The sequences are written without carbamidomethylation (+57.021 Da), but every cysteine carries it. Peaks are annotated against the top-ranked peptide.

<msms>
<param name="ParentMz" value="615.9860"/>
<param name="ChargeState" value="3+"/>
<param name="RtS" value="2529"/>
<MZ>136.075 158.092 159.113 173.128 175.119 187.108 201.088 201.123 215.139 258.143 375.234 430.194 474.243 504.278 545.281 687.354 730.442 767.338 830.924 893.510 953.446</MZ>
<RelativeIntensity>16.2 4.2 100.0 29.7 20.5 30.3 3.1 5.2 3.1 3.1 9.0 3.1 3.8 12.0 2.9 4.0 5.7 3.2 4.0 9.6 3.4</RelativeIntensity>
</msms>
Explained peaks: y1 +R 175.12, y3 +LS 375.23, y4 +E 504.28, y6 +LI 730.44, y7 +Y 893.51, b2 +SV 187.11, b3 +A 258.14, b9 953.45, y1-NH3 158.09, a2 159.11, internal-LS-CO 173.13, internal-AE 201.09, internal-LS 201.12, imm. Y 136.08
Best candidate: SVASDRHAEYLIELSR
Estimated confidence: probable
Not ruled out: nothing close
Modifications: none | Molecular formula: C79H128N24O27 | Explained intensity: 91% | Bonds covered: 7 of 15 | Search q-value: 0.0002 | Measured neutral mass: 1844.936 Da | Order taken from the database: S1-V2, S4-E9, L14-S15

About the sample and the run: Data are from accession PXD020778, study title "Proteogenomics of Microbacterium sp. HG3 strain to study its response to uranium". The specimen is from Microbacterium sp. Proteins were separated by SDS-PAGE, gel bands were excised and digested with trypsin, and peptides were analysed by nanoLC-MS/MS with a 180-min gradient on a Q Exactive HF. Sample conditions: strain: HG3. The protease here was trypsin. Measurements were performed with Q Exactive HF as the instrument.